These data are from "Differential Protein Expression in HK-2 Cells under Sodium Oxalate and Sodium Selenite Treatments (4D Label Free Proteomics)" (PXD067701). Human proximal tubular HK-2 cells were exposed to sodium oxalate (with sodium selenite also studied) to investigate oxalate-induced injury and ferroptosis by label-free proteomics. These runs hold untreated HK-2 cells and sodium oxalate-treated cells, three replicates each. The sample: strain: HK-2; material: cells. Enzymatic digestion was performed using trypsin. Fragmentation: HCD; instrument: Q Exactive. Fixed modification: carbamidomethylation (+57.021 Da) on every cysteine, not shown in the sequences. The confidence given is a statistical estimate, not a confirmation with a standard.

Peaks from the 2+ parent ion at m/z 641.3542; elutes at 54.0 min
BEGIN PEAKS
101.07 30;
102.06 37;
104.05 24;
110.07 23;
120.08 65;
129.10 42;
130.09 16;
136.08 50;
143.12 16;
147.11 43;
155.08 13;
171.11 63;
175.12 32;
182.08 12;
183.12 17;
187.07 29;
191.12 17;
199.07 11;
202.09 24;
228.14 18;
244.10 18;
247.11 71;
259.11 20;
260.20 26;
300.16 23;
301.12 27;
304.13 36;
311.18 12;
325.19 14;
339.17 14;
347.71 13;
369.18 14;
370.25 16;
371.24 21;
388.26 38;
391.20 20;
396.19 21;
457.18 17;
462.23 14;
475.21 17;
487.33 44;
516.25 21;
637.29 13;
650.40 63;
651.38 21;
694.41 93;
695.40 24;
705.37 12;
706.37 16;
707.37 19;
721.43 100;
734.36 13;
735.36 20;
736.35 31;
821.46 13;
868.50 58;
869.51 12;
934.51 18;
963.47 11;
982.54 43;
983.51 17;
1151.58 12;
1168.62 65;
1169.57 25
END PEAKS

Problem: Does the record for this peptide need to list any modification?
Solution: No modifications to list.

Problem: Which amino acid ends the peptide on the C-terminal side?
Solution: Residue: lysine (K).

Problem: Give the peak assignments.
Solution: {"147.11": "y1+", "260.20": "y2+", "388.26": "y3+", "487.33": "y4+", "650.40": "y5+", "721.43": "y6+", "868.50": "y7+", "1168.62": "y10+", "171.11": "b2+", "129.10": "y1-H2O+", "130.09": "y1-NH3+", "370.25": "y3-H2O+", "371.24": "y3-NH3+", "1151.58": "y10-NH3+", "396.19": "b4-H2O+", "143.12": "a2+", "301.12": "internal GEN", "391.20": "internal YVQ", "101.07": "imm Q", "102.06": "imm E", "120.08": "imm F", "136.08": "imm Y"}

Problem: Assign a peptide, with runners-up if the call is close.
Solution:
* IGENFAYVQIK (confidence 99%)

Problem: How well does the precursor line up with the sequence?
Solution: The calculated m/z is 641.3455, so the error is +13.5 ppm.

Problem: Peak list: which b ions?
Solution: b2.